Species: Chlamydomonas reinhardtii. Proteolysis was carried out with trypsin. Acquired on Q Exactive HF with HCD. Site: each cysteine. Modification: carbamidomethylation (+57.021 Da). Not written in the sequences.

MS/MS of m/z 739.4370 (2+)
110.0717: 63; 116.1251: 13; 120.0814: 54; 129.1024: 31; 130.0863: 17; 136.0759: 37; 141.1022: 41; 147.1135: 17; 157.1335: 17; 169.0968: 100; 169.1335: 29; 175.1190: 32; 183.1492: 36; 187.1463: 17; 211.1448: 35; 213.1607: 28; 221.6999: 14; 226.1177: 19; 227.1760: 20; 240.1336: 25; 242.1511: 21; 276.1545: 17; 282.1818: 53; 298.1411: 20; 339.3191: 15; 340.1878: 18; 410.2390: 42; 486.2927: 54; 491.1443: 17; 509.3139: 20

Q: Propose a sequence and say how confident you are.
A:
  PALQVILEQPLEK: near certain

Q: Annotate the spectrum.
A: 147.1135: y1, 276.1545: y2, 486.2927: y4, 169.0968: b2, 282.1818: b3, 410.2390: b4, 509.3139: b5, 129.1024: y1-H2O, 130.0863: y1-NH3, 141.1022: a2, 340.1878: PLE internal